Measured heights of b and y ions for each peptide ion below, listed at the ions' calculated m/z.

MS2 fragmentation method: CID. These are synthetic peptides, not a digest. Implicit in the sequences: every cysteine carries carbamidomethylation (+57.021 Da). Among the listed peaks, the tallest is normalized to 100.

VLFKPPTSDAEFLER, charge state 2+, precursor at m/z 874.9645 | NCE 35
304.162 1 y2
360.228 5 b3
392.242 1 b7(2+)
417.246 1 y3
440.214 1 y7(2+)
488.323 3 b4
493.271 1 b9(2+)
564.314 2 y4
582.780 1 y10(2+)
585.376 2 b5
593.311 1 b11(2+)
631.307 13 y11(2+)
666.845 1 b12(2+)
682.429 1 b6
693.357 1 y5
695.354 10 y12(2+)
723.387 1 b13(2+)
764.394 7 y6
768.888 7 y13(2+)
783.476 1 b7
787.909 1 b14(2+)
825.430 1 y14(2+)
879.421 1 y7
966.453 1 y8
985.535 3 b9
1056.572 1 b10
1067.500 1 y9
1164.553 7 y10
1185.615 1 b11
1261.606 100 y11
1332.683 1 b12
1389.701 1 y12
1445.767 1 b13
1536.769 1 y13
1574.810 1 b14

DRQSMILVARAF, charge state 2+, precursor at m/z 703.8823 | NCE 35
237.123 1 y2
272.135 2 b2
366.179 1 b6(2+)
393.224 2 y3
395.253 1 y7(2+)
400.194 1 b3
464.262 4 y4
472.255 1 b8(2+)
487.226 1 b4
504.289 2 y9(2+)
563.330 7 y5
568.318 3 y10(2+)
585.824 15 b10(2+)
618.266 3 b5
621.343 47 b11(2+)
646.369 100 y11(2+)
676.414 19 y6
731.350 4 b6
789.498 5 y7
844.435 6 b7
920.539 4 y8
943.503 7 b8
1007.571 5 y9
1014.540 3 b9
1135.629 7 y10
1170.641 1 b10
1241.678 2 b11
1291.730 1 y11

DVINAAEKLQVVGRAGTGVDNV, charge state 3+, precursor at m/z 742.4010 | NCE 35
215.103 2 b2
232.129 2 y2
328.187 5 b3
347.156 10 y3
421.224 1 b8(2+)
442.230 4 b4
446.225 1 y4
473.241 1 y10(2+)
503.246 4 y5
513.267 12 b5
522.775 8 y11(2+)
541.796 15 b10(2+)
572.309 12 y12(2+)
584.304 9 b6
591.330 34 b11(2+)
604.294 10 y6
636.339 26 y13(2+)
640.864 47 b12(2+)
661.315 28 y7
669.375 73 b13(2+)
692.881 12 y14(2+)
713.346 14 b7
732.352 11 y8
747.425 5 b14(2+)
782.944 26 b15(2+)
811.455 24 b16(2+)
821.450 3 y16(2+)
841.441 4 b8
856.968 11 y17(2+)
861.979 17 b17(2+)
888.453 5 y9
890.489 19 b18(2+)
892.487 6 y18(2+)
940.023 100 b19(2+)
945.475 15 y10
949.508 11 y19(2+)
954.525 12 b9
997.537 38 b20(2+)
1006.050 5 y20(2+)
1044.543 7 y11
1055.584 52 y21(2+)
1082.584 9 b10
1143.612 4 y12
1181.652 14 b11
1271.670 1 y13
1280.721 2 b12
1337.742 1 b13
1564.881 1 b15

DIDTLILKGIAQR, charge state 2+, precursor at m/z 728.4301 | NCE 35
229.118 3 b2
303.178 2 y2
336.711 1 y6(2+)
344.145 4 b3
374.215 10 y3
393.253 1 y7(2+)
445.193 16 b4
449.795 3 y8(2+)
485.284 1 b9(2+)
487.299 8 y4
506.337 6 y9(2+)
544.320 100 y5
556.861 30 y10(2+)
558.277 25 b5
577.345 1 b11(2+)
614.375 21 y11(2+)
641.374 1 b12(2+)
671.361 50 b6
672.415 67 y6
784.445 10 b7
785.499 81 y7
898.583 60 y8
912.540 1 b8
969.562 5 b9
1011.667 13 y9
1082.646 5 b10
1112.715 3 y10
1153.683 2 b11
1227.742 5 y11
1281.741 2 b12
1340.826 1 y12

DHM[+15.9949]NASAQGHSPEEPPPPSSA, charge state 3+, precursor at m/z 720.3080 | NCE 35
253.093 1 b2
264.119 1 y3
361.172 3 y4
400.129 1 b3
436.172 1 b8(2+)
458.225 7 y5
464.683 1 b9(2+)
514.171 1 b4
533.212 1 b10(2+)
555.277 5 y6
576.728 2 b11(2+)
585.209 1 b5
616.283 1 y12(2+)
644.794 1 y13(2+)
652.330 38 y7
672.241 1 b6
689.776 10 b13(2+)
708.823 55 y14(2+)
744.342 1 y15(2+)
754.297 100 b14(2+)
781.373 3 y8
802.823 16 b15(2+)
823.376 1 y17(2+)
851.350 20 b16(2+)
871.336 1 b8
899.876 23 b17(2+)
910.415 1 y9
953.915 1 y19(2+)
1007.468 1 y10
1022.445 1 y20(2+)
1035.435 1 b20(2+)
1065.417 1 b10
1094.500 1 y11
1152.449 1 b11
1288.580 1 y13
1378.544 1 b13
1507.587 1 b14

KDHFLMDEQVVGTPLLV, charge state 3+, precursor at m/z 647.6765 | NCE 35
191.098 1 b3(2+)
231.170 2 y2
244.129 1 b2
321.174 1 b5(2+)
344.254 1 y3
381.188 1 b3
441.307 2 y4
444.208 1 b7(2+)
508.729 1 b8(2+)
528.257 1 b4
542.355 2 y5
572.758 2 b9(2+)
599.376 2 y6
622.292 4 b10(2+)
641.341 1 b5
671.827 4 b11(2+)
698.445 1 y7
700.337 1 b12(2+)
750.861 10 b13(2+)
772.381 1 b6
797.513 1 y8
799.388 2 b14(2+)
849.450 2 y15(2+)
855.930 100 b15(2+)
887.408 1 b7
906.964 1 y16(2+)
912.472 90 b16(2+)
925.572 1 y9
1016.451 1 b8
1054.614 1 y10
1144.509 1 b9
1169.641 1 y11
1243.578 1 b10
1300.682 1 y12
1342.646 1 b11
1500.715 1 b13

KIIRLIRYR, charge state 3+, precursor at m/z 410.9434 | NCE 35
169.595 1 y2(2+)
175.119 12 y1
242.186 3 b2
247.645 3 y3(2+)
256.189 1 b4(2+)
304.187 6 y4(2+)
312.731 1 b5(2+)
338.182 14 y2
355.270 5 b3
360.729 16 y5(2+)
369.273 1 b6(2+)
438.780 11 y6(2+)
447.324 25 b7(2+)
494.283 10 y3
495.322 76 y7(2+)
511.371 3 b4
528.856 21 b8(2+)
551.864 100 y8(2+)
607.367 14 y4
624.456 1 b5
720.452 3 y5
737.540 1 b6
876.553 1 y6
893.641 1 b7

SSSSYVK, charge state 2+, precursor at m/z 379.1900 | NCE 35
147.113 19 y1
175.071 32 b2
246.181 5 y2
248.642 1 y4(2+)
262.103 1 b3
292.158 2 y5(2+)
335.674 2 y6(2+)
349.135 1 b4
409.245 3 y3
496.277 9 y4
512.199 2 b5
583.309 100 y5
611.267 4 b6
670.341 5 y6

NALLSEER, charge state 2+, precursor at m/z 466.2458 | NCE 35
175.119 1 y1
186.087 16 b2
299.171 60 b3
304.162 4 y2
317.164 1 y5(2+)
373.706 3 y6(2+)
409.224 2 y7(2+)
412.255 34 b4
433.204 7 y3
499.287 4 b5
520.236 64 y4
628.330 1 b6
633.320 100 y5
746.404 51 y6
757.373 1 b7
817.441 1 y7

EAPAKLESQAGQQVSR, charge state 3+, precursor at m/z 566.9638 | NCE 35
175.119 12 y1
181.113 1 y3(2+)
201.087 6 b2
245.143 6 y4(2+)
262.151 61 y2
298.140 1 b3
309.172 8 y5(2+)
337.683 26 y6(2+)
361.219 53 y3
369.177 13 b4
370.203 1 b7(2+)
373.201 31 y7(2+)
413.719 4 b8(2+)
437.230 7 y8(2+)
477.748 2 b9(2+)
480.746 48 y9(2+)
489.278 51 y4
497.272 2 b5
513.267 15 b10(2+)
541.777 6 b11(2+)
545.268 5 y10(2+)
601.810 11 y11(2+)
605.807 9 b12(2+)
610.356 1 b6
617.337 39 y5
665.857 10 y12(2+)
669.836 6 b13(2+)
674.358 100 y6
701.376 5 y13(2+)
719.370 10 b14(2+)
745.395 58 y7
749.902 93 y14(2+)
762.886 11 b15(2+)
785.421 2 y15(2+)
873.454 1 y8
954.489 1 b9
960.486 1 y9
1025.526 1 b10
1082.548 1 b11
1210.606 1 b12

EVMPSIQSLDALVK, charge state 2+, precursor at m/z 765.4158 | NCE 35
229.118 2 b2
246.181 1 y2
359.265 1 y3
360.159 5 b3
373.226 1 y7(2+)
430.302 3 y4
437.256 1 y8(2+)
457.212 1 b4
493.798 1 y9(2+)
537.314 1 y10(2+)
544.244 1 b5
545.329 5 y5
585.840 100 y11(2+)
651.360 31 y12(2+)
657.328 3 b6
658.413 4 y6
700.895 1 y13(2+)
745.445 12 y7
785.386 1 b7
872.418 1 b8
873.504 23 y8
985.502 1 b9
986.588 5 y9
1073.620 4 y10
1100.529 1 b10
1170.673 48 y11
1171.566 29 b11
1284.650 1 b12
1301.713 3 y12
1383.719 2 b13
1400.782 1 y13

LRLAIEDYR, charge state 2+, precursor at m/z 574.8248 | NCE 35
175.119 1 y1
270.192 1 b2
284.202 1 b5(2+)
338.182 82 y2
348.172 1 y5(2+)
383.277 1 b3
383.690 1 y6(2+)
453.209 2 y3
454.314 1 b4
518.283 1 y8(2+)
567.398 1 b5
582.252 1 y4
695.336 1 y5
696.440 3 b6
766.373 1 y6
811.467 100 b7
879.457 3 y7
974.531 1 b8

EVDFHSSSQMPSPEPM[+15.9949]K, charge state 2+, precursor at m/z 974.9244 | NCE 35
391.201 37 y3
445.188 1 b8(2+)
617.296 31 y5
617.776 31 y11(2+)
628.273 34 b5
666.780 1 b12(2+)
704.328 9 y6
715.305 25 b6
715.306 25 b13(2+)
729.821 35 y13(2+)
801.381 100 y7
802.337 37 b7
860.869 9 y15(2+)
901.872 13 b16(2+)
932.422 22 y8
1017.427 19 b9
1060.480 11 y9
1147.512 56 y10
1148.468 97 b10
1234.544 17 y11
1321.576 60 y12
1332.552 28 b12
1458.635 30 y13
1558.648 58 b14